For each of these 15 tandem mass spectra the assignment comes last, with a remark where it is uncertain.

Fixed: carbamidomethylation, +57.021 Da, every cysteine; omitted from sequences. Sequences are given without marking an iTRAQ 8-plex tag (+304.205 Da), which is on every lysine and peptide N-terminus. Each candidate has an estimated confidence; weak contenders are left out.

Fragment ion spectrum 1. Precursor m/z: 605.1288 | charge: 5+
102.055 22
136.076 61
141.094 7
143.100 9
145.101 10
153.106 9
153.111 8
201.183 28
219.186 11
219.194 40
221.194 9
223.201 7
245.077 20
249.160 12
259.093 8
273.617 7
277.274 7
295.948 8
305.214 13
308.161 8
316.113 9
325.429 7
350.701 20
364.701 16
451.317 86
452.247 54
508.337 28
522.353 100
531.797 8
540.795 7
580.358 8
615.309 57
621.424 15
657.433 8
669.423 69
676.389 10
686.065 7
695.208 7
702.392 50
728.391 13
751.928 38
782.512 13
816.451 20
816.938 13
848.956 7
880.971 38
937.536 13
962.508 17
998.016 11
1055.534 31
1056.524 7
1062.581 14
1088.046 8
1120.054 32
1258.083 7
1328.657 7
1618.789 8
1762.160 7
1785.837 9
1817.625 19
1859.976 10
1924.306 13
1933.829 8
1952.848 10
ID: M(ox)YIQDKVEEYADEIFAK as its M+1 isotope
Probability correct: 99%
Also possible: n/a
Measured neutral mass: 3020.608 Da (M+1 peak)
Matched peaks: 102.055 is E immonium, 136.076 is Y immonium, 245.077 is int DE, 259.093 is int EE, 305.214 is intact tag, 316.113 is int ADE, 451.317 is y1, 452.247 is b1, 522.353 is y2, 540.795 is y7-NH3 2+, 615.309 is b2, 669.423 is y3, 676.389 is int QDK, 702.392 is b6 2+, 728.391 is b3, 751.928 is b7 2+, 782.512 is y4, 816.451 is b8 2+, 880.971 is b9 2+, 962.508 is b10 2+, 998.016 is b11 2+, 1055.534 is b12 2+, 1120.054 is b13 2+, 1859.976 is b10-CH4SO

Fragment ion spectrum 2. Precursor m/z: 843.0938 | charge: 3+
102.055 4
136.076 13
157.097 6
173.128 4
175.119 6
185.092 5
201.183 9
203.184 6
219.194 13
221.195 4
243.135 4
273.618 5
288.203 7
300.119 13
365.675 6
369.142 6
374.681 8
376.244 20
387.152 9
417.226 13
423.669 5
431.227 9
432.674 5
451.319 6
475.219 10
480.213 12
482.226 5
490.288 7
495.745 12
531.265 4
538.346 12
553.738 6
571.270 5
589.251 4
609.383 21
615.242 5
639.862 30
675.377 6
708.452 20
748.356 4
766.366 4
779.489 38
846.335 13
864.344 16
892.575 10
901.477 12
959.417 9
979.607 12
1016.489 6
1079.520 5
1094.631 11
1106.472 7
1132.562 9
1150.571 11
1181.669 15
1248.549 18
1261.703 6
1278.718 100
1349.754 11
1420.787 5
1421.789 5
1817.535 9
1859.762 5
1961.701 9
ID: unassigned
Measured neutral mass: 2526.260 Da

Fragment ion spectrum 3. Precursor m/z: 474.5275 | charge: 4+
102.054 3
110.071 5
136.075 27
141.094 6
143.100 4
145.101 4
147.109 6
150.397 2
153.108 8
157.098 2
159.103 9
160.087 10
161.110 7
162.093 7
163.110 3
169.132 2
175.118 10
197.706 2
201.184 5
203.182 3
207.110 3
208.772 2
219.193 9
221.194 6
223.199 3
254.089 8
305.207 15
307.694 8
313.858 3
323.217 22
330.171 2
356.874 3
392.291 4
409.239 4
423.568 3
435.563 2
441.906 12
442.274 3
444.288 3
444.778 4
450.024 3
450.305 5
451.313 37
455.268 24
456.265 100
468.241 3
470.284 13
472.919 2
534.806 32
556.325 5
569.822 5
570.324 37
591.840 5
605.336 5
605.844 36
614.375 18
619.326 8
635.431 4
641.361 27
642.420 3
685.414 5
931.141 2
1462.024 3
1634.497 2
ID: SKDEAAAYK
Probability correct: 99%
Also possible: n/a
Measured neutral mass: 1894.081 Da
Matched peaks: 102.054 is E immonium, 136.075 is Y immonium, 305.207 is intact tag, 307.694 is y2 2+, 451.313 is y1, 470.284 is b3 2+, 534.806 is b4 2+, 570.324 is b5 2+, 605.844 is b6 2+, 614.375 is y2, 641.361 is b7 2+, 685.414 is y3

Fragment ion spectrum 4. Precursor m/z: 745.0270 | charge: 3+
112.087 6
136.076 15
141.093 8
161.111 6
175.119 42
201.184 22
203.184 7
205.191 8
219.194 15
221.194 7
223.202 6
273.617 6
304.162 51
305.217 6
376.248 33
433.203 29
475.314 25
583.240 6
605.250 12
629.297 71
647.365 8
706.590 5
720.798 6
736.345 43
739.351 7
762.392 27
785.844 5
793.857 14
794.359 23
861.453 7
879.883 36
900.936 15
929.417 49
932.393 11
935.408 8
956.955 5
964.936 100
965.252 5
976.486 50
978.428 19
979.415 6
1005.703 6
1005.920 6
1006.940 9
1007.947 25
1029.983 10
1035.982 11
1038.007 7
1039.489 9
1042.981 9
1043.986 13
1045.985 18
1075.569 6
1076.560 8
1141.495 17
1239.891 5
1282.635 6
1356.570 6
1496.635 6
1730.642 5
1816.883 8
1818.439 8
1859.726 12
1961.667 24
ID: AVGDDVDVYSFRGDEER
Probability correct: 99%
Also possible: n/a
Measured neutral mass: 2232.059 Da
Matched peaks: 112.087 is R-NH3 immonium, 136.076 is Y immonium, 175.119 is y1, 304.162 is y2, 305.217 is intact tag, 376.248 is b1, 433.203 is y3, 475.314 is b2, 605.250 is y5, 629.297 is y10 2+, 647.365 is b4, 736.345 is y12 2+, 739.351 is parent-NH3 3+, 762.392 is b5, 793.857 is y13 2+, 794.359 is y13 2+ 13C, 861.453 is b6, 879.883 is y15 2+, 900.936 is b14 2+, 929.417 is y16 2+, 956.955 is b15-NH3 2+, 976.486 is b7, 978.428 is y8-NH3, 979.415 is y8-NH3 13C, 1029.983 is b16 2+, 1075.569 is b8, 1141.495 is y9-NH3

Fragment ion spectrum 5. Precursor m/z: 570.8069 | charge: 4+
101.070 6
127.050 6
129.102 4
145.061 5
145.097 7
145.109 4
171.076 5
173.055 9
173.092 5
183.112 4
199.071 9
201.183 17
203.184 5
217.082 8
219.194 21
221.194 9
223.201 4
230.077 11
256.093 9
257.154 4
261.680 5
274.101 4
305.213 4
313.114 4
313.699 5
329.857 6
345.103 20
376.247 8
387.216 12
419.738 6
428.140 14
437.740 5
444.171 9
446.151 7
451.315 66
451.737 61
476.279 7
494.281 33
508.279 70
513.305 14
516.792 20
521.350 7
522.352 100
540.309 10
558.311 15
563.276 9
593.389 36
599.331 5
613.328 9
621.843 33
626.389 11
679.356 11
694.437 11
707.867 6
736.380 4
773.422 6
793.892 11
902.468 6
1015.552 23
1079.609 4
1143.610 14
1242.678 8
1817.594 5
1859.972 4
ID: AHIM(ox)EIQVN(deam)GGDTAAK
Probability correct: 90%
Also possible: n/a
Measured neutral mass: 2279.198 Da
Matched peaks: 101.070 is Q immonium, 145.061 is int N(deam)G-CO, 145.097 is int TA-CO, 173.055 is int N(deam)G, 173.092 is int TA, 199.071 is int DT-H2O, 217.082 is int DT, 230.077 is int N(deam)GG, 256.093 is int GDT-H2O, 257.154 is b2 2+, 261.680 is y2 2+, 274.101 is int GDT, 305.213 is intact tag, 313.699 is b3 2+, 345.103 is int N(deam)GGD, 376.247 is b1, 387.216 is b4 2+, 451.315 is y1, 451.737 is b5 2+, 508.279 is b6 2+, 513.305 is b2, 522.352 is y2, 593.389 is y3, 613.328 is b8-NH3 2+, 621.843 is b8 2+, 626.389 is b3, 679.356 is b9 2+, 694.437 is y4, 707.867 is b10 2+, 736.380 is b11 2+, 773.422 is b4, 793.892 is b12 2+, 902.468 is b5, 1015.552 is b6, 1079.609 is b7-CH4SO, 1143.610 is b7, 1242.678 is b8

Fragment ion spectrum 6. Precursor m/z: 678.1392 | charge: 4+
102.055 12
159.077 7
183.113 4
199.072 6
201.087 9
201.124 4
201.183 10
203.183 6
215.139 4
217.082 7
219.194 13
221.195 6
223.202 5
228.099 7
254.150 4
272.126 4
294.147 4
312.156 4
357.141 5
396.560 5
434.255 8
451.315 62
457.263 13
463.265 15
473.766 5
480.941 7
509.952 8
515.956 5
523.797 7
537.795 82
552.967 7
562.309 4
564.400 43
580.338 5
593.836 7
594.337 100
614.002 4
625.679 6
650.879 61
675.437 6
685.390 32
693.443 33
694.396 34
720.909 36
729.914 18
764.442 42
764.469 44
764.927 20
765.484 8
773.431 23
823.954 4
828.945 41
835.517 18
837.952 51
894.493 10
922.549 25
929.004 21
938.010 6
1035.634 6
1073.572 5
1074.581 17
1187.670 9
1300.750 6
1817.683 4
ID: RGEVEAQIISASELSAAELK
Probability correct: 99%
Also possible: n/a
Measured neutral mass: 2708.528 Da
Matched peaks: 102.055 is E immonium, 159.077 is int SA, 183.113 is int IS-H2O, 199.072 is int SE-H2O, 201.087 is int EA, 201.124 is int IS, 217.082 is int SE, 272.126 is int AAE, 451.315 is y1, 473.766 is b6 2+, 537.795 is b7 2+, 564.400 is y2, 594.337 is b8 2+, 650.879 is b9 2+, 675.437 is y3-H2O, 685.390 is b10-H2O 2+, 693.443 is y3, 694.396 is b10 2+, 720.909 is b11-H2O 2+, 729.914 is b11 2+, 773.431 is b12 2+, 828.945 is b13-H2O 2+, 835.517 is y5, 837.952 is b13 2+, 894.493 is b14 2+, 922.549 is y6, 929.004 is b15-H2O 2+, 938.010 is b15 2+, 1035.634 is y7, 1073.572 is b18 2+, 1074.581 is b7, 1187.670 is b8, 1300.750 is b9

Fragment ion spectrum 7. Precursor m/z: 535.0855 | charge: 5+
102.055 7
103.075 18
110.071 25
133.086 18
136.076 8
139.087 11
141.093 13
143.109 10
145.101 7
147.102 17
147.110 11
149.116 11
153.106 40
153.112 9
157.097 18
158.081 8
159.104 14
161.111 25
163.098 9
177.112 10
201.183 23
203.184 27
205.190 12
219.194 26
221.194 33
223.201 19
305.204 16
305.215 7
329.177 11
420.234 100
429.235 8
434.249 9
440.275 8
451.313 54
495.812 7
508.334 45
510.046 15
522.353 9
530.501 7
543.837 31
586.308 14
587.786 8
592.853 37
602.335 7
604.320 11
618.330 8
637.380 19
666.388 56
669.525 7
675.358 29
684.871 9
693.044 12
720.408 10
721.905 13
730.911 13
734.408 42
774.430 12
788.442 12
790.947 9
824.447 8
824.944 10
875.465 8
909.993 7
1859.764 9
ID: DPSALSM(ox)TSEFDKEGK as its M+1 isotope
Probability correct: 99%
Also possible: n/a
Measured neutral mass: 2670.391 Da (M+1 peak)
Matched peaks: 102.055 is E immonium, 305.215 is intact tag, 420.234 is b1, 451.313 is y1, 508.334 is y2, 586.308 is b3-H2O, 592.853 is y5 2+, 604.320 is b3, 637.380 is y3, 666.388 is y6 2+, 675.358 is b4, 721.905 is y7-H2O 2+, 730.911 is y7 2+, 774.430 is y8 2+, 788.442 is b5, 824.447 is int EFDK, 824.944 is y9 2+, 875.465 is b6

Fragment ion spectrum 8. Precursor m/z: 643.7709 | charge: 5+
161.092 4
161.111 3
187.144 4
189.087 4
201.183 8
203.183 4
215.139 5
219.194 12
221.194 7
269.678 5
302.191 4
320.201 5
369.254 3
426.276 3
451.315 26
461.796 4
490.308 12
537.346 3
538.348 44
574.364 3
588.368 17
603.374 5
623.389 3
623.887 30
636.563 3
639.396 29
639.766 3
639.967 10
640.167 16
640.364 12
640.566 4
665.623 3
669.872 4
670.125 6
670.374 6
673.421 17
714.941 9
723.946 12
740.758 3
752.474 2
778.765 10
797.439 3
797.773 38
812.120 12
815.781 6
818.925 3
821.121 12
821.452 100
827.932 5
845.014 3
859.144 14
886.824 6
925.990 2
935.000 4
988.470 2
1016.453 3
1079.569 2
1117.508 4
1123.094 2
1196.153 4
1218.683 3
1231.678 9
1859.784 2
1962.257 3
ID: KNAGPVAVTIETTRGDDGALTSK as its M+1 isotope
Probability correct: 99%
Also possible: n/a
Measured neutral mass: 3213.818 Da (M+1 peak)
Matched peaks: 161.092 is int TS-CO, 187.144 is int TI-CO, 189.087 is int TS, 215.139 is int TI, 269.678 is y2 2+, 320.201 is y3 2+, 369.254 is b1 2+, 426.276 is b2 2+, 451.315 is y1, 461.796 is b3 2+, 490.308 is b4 2+, 538.348 is y2, 588.368 is b6 2+, 623.887 is b7 2+, 639.396 is y3, 639.967 is parent-H2O 5+, 640.167 is parent-NH3 5+, 640.364 is parent-NH3 5+ 13C, 640.566 is parent-NH3 5+ 13C2, 673.421 is b8 2+, 714.941 is b9-H2O 2+, 723.946 is b9 2+, 752.474 is y4, 778.765 is b17 3+, 797.773 is b18 3+, 818.925 is y13-H2O 2+, 821.452 is b19 3+, 827.932 is y13 2+, 845.014 is b11 2+, 859.144 is b20 3+, 925.990 is y15-H2O 2+, 935.000 is y15 2+, 1196.153 is b18 2+, 1231.678 is b19 2+

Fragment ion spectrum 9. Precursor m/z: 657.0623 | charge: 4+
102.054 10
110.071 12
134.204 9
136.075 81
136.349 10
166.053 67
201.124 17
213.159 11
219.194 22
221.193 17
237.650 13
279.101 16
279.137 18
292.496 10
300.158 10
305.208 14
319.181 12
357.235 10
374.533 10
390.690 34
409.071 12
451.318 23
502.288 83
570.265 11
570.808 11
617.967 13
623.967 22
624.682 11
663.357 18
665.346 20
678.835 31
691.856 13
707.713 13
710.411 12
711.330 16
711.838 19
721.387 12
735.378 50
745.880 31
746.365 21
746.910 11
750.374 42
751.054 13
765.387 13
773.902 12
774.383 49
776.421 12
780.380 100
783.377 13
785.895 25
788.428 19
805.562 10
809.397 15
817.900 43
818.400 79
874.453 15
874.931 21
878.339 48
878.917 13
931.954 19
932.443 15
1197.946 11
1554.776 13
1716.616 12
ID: not identified
Measured neutral mass: 2624.220 Da

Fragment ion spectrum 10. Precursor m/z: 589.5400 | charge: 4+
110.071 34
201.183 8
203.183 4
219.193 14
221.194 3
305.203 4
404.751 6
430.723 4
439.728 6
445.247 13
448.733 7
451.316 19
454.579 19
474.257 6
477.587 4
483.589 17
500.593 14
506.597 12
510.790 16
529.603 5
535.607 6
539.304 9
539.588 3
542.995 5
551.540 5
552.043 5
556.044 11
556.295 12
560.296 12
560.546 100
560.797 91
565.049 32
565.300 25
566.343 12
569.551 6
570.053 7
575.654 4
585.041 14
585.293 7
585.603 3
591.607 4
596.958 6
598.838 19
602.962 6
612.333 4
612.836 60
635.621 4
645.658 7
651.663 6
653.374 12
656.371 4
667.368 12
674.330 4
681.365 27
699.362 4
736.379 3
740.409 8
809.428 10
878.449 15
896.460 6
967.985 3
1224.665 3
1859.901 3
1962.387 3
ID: SFIRPDGFHSS(ph)SSDK
Probability correct: 80%
Also possible: SFIRPDGFHS(ph)SSSDK (10%); SFIRPDGFHSSS(ph)SDK (5%)
Measured neutral mass: 2354.131 Da
Matched peaks, assuming the first: 110.071 is H immonium, 404.751 is b4 2+, 448.733 is y6-H3PO4 2+, 451.316 is y1, 454.579 is b9 3+, 483.589 is b10 3+, 510.790 is b6 2+, 565.049 is parent-H3PO4 4+, 565.300 is parent-H3PO4 4+ 13C, 566.343 is y2, 585.041 is parent-H2O 4+, 585.293 is parent-H2O 4+ 13C, 612.836 is b8 2+, 635.621 is b14 3+, 653.374 is y3, 681.365 is b9 2+, 740.409 is y4, 809.428 is y5-H3PO4, 896.460 is y6-H3PO4, 1224.665 is b8

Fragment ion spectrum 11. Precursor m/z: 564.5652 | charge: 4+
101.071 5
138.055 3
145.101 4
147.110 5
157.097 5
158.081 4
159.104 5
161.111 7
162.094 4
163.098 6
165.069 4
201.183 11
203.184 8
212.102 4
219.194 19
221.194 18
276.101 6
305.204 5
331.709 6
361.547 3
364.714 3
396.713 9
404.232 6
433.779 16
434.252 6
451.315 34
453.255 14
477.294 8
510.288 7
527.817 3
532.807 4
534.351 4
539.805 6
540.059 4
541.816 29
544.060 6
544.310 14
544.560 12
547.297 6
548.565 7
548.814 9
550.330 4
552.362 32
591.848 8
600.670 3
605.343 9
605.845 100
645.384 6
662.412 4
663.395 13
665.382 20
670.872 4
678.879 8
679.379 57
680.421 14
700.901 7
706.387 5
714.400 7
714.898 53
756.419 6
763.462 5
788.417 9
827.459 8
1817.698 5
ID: EKSEQFAM(ox)QTK
Probability correct: 99%
Also possible: n/a
Measured neutral mass: 2254.232 Da
Matched peaks: 101.071 is Q immonium, 276.101 is int M(ox)Q, 331.709 is y3-H2O 2+, 433.779 is b2 2+, 434.252 is b1, 451.315 is y1, 477.294 is b3 2+, 532.807 is b4-H2O 2+, 534.351 is y2-H2O, 541.816 is b4 2+, 548.565 is parent-CH4SO 4+, 548.814 is parent-CH4SO 4+ 13C, 552.362 is y2, 605.845 is b5 2+, 662.412 is y3-H2O, 663.395 is y3-NH3, 670.872 is b6-NH3 2+, 679.379 is b6 2+, 680.421 is y3, 706.387 is b7-NH3 2+, 714.898 is b7 2+, 763.462 is y4-CH4SO, 788.417 is b8 2+, 827.459 is y4

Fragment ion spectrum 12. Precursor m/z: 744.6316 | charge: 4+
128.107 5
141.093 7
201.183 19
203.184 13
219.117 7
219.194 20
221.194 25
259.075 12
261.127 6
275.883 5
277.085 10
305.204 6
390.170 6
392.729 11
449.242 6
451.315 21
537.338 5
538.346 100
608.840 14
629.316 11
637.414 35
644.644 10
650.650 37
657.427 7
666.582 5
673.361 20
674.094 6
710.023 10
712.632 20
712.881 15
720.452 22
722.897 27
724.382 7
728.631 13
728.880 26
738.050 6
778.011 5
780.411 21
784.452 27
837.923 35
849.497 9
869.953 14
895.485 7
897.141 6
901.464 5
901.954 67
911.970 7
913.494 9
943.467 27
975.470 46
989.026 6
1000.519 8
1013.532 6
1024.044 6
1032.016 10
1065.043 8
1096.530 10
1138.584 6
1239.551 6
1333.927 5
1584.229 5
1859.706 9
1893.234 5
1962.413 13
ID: GTM(ox)SSKEVDDQM(ox)LQ(deam)M(ox)VSK
Probability correct: 65%
Also possible: GTM(ox)SSKEVDDQM(ox)LQM(ox)VSK as its M+1 isotope (20%)
Measured neutral mass: 2974.497 Da
Matched peaks, assuming the first: 261.127 is int M(ox)L, 277.085 is int Q(deam)M(ox), 390.170 is int M(ox)LQ(deam), 392.729 is y4 2+, 451.315 is y1, 538.346 is y2, 608.840 is b6 2+, 637.414 is y3, 673.361 is b7 2+, 720.452 is y4-CH4SO, 722.897 is b8 2+, 728.631 is parent-CH4SO 4+, 728.880 is parent-CH4SO 4+ 13C, 780.411 is b9 2+, 784.452 is y4, 837.923 is b10 2+, 849.497 is y5-CH4SO, 895.485 is y5-H2O, 901.954 is b11 2+, 913.494 is y5, 975.470 is b12 2+, 1032.016 is b13 2+, 1096.530 is b14 2+

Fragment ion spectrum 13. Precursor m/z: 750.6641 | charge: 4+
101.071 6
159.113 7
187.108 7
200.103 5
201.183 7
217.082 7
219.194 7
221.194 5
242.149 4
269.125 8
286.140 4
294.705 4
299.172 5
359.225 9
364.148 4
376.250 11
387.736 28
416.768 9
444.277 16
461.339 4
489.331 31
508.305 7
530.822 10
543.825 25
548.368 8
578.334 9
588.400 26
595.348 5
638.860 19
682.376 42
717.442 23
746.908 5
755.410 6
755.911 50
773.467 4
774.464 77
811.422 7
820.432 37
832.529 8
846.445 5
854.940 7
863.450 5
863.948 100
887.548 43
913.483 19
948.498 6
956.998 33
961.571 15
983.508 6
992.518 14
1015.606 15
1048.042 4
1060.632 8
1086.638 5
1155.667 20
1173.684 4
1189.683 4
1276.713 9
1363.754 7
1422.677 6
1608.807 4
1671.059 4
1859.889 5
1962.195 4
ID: AIVEGLQASVSEFSSEVEGARPK as its M+1 isotope
Probability correct: 99%
Also possible: n/a
Measured neutral mass: 2998.627 Da (M+1 peak)
Matched peaks: 101.071 is Q immonium, 159.113 is int SV-CO, 187.108 is int SV, 200.103 is int QA, 217.082 is int SE, 242.149 is int LQ, 286.140 is int VEG, 299.172 is int GLQ, 364.148 is int SEF, 376.250 is b1, 416.768 is y5 2+, 461.339 is a2, 489.331 is b2, 530.822 is y7 2+, 548.368 is y2, 588.400 is b3, 595.348 is y8 2+, 638.860 is y9 2+, 682.376 is y10 2+, 717.442 is b4, 746.908 is y11-H2O 2+, 755.911 is y11 2+, 774.464 is b5, 811.422 is y12-H2O 2+, 820.432 is y12 2+, 832.529 is y5, 854.940 is y13-H2O 2+, 863.948 is y13 2+, 887.548 is b6, 913.483 is y14 2+, 956.998 is y15 2+, 961.571 is y6, 983.508 is y16-H2O 2+, 992.518 is y16 2+, 1015.606 is b7, 1060.632 is y7, 1086.638 is b8, 1155.667 is b9-H2O, 1173.684 is b9, 1189.683 is y8, 1276.713 is y9, 1363.754 is y10

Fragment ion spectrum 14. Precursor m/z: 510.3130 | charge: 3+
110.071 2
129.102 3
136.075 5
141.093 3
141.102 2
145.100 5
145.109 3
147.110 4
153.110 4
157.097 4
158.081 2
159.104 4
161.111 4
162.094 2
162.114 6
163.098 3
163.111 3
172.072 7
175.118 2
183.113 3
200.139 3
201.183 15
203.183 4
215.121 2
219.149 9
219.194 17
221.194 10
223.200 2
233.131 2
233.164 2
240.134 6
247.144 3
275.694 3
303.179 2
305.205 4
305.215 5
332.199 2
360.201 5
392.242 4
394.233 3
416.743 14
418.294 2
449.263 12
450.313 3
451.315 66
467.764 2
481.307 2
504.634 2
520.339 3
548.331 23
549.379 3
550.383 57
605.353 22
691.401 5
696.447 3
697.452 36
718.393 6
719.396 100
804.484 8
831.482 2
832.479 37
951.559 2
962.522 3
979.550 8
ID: SGVGNIFVK
Probability correct: 99%
Also possible: n/a
Measured neutral mass: 1527.917 Da
Matched peaks: 129.102 is int GV-CO, 157.097 is int GV, 172.072 is int GN, 219.149 is int FV-CO, 247.144 is int FV, 275.694 is y2 2+, 305.215 is intact tag, 392.242 is b1, 449.263 is b2, 451.315 is y1, 504.634 is parent-NH3 3+, 520.339 is a3, 548.331 is b3, 550.383 is y2, 605.353 is b4, 691.401 is a5, 697.452 is y3, 719.396 is b5, 804.484 is a6, 832.479 is b6, 951.559 is a7, 962.522 is b7-NH3, 979.550 is b7

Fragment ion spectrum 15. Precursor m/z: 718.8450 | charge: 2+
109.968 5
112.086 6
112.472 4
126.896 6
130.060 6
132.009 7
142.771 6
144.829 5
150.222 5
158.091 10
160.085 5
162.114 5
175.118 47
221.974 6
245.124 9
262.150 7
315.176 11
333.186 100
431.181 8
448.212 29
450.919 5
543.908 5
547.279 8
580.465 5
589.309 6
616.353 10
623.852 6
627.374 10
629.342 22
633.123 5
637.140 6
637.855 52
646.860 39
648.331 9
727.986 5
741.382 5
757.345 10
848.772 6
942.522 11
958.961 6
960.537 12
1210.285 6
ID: RM(ox)T(ph)TVDASR
Probability correct: 85%
Also possible: RM(ox)TT(ph)VDASR (10%)
Measured neutral mass: 1435.675 Da
Matched peaks, assuming the first: 112.086 is R-NH3 immonium, 158.091 is y1-NH3, 175.118 is y1, 245.124 is y2-NH3, 262.150 is y2, 315.176 is y3-H2O, 333.186 is y3, 431.181 is y4-NH3, 448.212 is y4, 547.279 is y5, 648.331 is y6

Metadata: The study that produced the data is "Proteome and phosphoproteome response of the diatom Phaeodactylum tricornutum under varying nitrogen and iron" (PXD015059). This one is from Phaeodactylum tricornutum. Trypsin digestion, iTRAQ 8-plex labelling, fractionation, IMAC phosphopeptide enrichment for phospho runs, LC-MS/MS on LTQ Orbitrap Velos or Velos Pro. Mass spectrometer: LTQ Orbitrap Velos.